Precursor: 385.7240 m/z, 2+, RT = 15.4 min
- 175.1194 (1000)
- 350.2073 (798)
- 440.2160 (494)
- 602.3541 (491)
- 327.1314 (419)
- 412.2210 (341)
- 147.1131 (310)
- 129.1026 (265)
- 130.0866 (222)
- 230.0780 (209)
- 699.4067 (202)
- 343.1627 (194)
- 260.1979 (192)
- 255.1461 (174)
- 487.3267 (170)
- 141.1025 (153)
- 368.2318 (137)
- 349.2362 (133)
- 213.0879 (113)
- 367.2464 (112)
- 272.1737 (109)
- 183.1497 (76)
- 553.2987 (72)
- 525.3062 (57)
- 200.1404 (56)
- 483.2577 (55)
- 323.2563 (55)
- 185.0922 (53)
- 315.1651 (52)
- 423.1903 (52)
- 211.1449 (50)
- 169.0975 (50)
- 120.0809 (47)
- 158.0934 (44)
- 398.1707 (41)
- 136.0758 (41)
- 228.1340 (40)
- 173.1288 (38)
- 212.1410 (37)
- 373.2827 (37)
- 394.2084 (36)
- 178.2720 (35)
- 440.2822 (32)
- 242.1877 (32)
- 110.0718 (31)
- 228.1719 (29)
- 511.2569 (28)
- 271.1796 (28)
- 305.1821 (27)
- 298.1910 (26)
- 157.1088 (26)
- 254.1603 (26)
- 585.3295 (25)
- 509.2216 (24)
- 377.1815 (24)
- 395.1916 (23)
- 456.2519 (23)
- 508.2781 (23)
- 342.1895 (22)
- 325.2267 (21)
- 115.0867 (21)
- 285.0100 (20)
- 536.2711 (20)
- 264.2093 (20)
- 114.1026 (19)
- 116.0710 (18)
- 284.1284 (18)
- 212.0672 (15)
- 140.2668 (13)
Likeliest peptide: APDNIIK 0.99
Molecular formula: C34H59N9O11 | Matched intensity: 54% | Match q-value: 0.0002 | Stretches of unproven order: none
Peak assignments:
- 129.1026: y1-H2O
- 130.0866: y1-NH3
- 141.1025: a2
- 147.1131: y1
- 169.0975: b2
- 242.1877: y2-H2O
- 260.1979: y2
- 284.1284: b3
- 327.1314: internal PDN
- 343.1627: internal DNI
- 350.2073: y6(2+)
- 373.2827: y3
- 398.1707: b4
- 440.2160: internal PDNI
- 483.2577: a5
- 487.3267: y4
- 511.2569: b5
- 553.2987: internal PDNII
- 585.3295: y5-NH3
- 602.3541: y5
- 699.4067: y6

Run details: The sample under study is from Homo sapiens. The sample: strain: RPMI8226; material: myeloma cell line immunoprecipitate; genotype: transfected with HA-EZH2 plasmid; treatment: anti-HA immunoprecipitation (bait HA-EZH2); extract: anti-HA immunoprecipitate, SDS-PAGE gel band, trypsin digest. Peptides were generated by digestion with trypsin. The fragmentation method was HCD, and the measurements were made on LTQ Orbitrap.